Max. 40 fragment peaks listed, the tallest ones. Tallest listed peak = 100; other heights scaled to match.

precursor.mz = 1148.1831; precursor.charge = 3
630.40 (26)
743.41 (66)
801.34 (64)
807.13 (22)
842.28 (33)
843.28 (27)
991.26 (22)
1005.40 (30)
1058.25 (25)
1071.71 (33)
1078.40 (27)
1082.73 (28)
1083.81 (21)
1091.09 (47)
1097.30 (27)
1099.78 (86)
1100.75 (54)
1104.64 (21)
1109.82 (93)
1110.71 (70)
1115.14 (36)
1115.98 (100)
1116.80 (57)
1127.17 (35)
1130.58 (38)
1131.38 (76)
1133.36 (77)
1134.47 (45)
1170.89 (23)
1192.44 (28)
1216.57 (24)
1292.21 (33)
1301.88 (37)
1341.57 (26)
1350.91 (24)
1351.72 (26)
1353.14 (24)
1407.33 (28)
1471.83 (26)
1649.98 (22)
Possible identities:
- KSPDLGEYDPLTQADSDES(+79.97)EDDLVLNLQQK [20%]
- KSPDLGEYDPLTQADS(+79.97)DESEDDLVLNLQQK [15%]
- KS(+79.97)PDLGEYDPLTQADSDESEDDLVLNLQQK [10%]
- KSPDLGEYDPLT(+79.97)QADSDESEDDLVLNLQQK [10%]
Same sequence; the site is what is uncertain.
Measured neutral mass: 3441.527 Da
Marked peaks (best match): 630.40: y5; 743.41: y6; 807.13: b15-H2O++; 842.28: y7; 1005.40: b9; 1115.98: parent-H3PO4+++; 1170.89: y20++ or y21-H3PO4++; 1292.21: b23-H2O++; 1301.88: b24-H3PO4++; 1341.57: b24-H2O++; 1350.91: b24++; 1407.33: b25++; 1471.83: b27-H3PO4++

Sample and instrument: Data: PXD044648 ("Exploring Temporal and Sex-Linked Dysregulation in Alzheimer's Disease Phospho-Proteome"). The sample was taken from Mus musculus. The sample: material: hippocampus; time: 9 months of age; extract: TiO2-enriched phosphopeptides. The enzyme used for digestion was trypsin. Instrument = LTQ Orbitrap Elite; fragmentation = CID. Low-resolution MS/MS; allow 0.5 m/z on fragment masses.